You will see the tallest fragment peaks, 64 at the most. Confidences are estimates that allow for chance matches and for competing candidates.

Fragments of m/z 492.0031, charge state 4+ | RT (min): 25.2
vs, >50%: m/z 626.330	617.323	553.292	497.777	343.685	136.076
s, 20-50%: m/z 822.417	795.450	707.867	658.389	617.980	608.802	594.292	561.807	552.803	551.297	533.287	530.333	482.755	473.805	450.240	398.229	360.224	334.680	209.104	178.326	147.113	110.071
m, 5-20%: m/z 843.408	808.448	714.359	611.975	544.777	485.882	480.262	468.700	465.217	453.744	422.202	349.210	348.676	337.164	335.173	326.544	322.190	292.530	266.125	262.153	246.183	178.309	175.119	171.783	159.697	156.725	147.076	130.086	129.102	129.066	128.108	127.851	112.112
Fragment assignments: 110.07: imm. H, 129.10: y1-18, 130.09: y1-17, 136.08: imm. Y, 147.11: y1, 209.10: int. AH, 246.18: y2, 266.13: int. HQ, 322.19: b3, 337.16: int. AHQ, 348.68: b6-18^2+, 360.22: y3, 398.23: y7^2+, 422.20: b7^2+, 450.24: b4, 453.74: y8-17^2+, 497.78: y9^2+, 530.33: y5, 533.29: b5-18, 551.30: b5, 553.29: y10-17^2+, 561.81: y10^2+, 594.29: y15^3+, 617.32: y11-18^2+, 617.98: y16^3+, 626.33: y11^2+, 658.39: y6, 707.87: y12^2+, 714.36: b6, 795.45: y7, 822.42: y14^2+, 843.41: b7
Peptide: LAHQTYEQAQHQAVNVK [firm, 99%]
Modifications: none | Calculated monoisotopic mass: 1963.9864 Da | Precursor mass error: -1.6 ppm | Intensity explained: 68% | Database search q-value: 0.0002

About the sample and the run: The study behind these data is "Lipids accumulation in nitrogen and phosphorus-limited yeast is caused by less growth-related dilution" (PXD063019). Species in the dataset: Yarrowia lipolytica and Rhodotorula toruloides. Recorded for this sample: strain: IFO0880; material: cells; method: label-free data-dependent acquisition, Orbitrap Fusion Lumos. Proteolytic enzyme: trypsin. Fragmentation: HCD.